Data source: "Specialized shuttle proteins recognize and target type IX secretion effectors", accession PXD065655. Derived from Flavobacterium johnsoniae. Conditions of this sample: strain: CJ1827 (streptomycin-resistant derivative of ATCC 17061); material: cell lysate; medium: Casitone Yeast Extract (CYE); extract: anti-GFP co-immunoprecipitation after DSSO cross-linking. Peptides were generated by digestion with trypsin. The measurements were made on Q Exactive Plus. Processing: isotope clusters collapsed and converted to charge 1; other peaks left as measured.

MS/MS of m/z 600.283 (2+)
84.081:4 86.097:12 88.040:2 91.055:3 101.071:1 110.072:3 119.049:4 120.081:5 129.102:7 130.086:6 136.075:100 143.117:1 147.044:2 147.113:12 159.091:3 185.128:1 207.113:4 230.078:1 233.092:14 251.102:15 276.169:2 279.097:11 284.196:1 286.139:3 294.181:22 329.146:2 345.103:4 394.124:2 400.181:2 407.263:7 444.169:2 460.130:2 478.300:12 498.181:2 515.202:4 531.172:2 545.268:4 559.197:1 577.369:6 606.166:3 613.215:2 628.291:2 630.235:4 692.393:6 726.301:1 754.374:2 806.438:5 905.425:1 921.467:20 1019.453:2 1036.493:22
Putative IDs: {"YDDNDVAIFK": "very high, 99%"}
Modifications: none; Theoretical neutral mass: 1198.5506 Da; Bond coverage: 9 of 9; Order not fixed by the main ion series: none
Peak annotations: 84.081 K-NH3 immonium, 86.097 L/I immonium, 88.040 D immonium, 120.081 F immonium, 129.102 y1-H2O, 130.086 y1-NH3, 136.075 Y immonium, 147.113 y1, 185.128 int. AI, 230.078 int. DN, 251.102 a2, 276.169 y2-H2O, 279.097 b2, 284.196 int. VAI, 286.139 int. DVA, 294.181 y2, 329.146 int. NDV, 345.103 int. DDN, 394.124 b3, 400.181 int. NDVA, 407.263 y3, 444.169 int. DNDV, 460.130 int. DDND, 478.300 y4, 577.369 y5, 606.166 b5-NH3, 692.393 y6, 806.438 y7, 921.467 y8, 1036.493 y9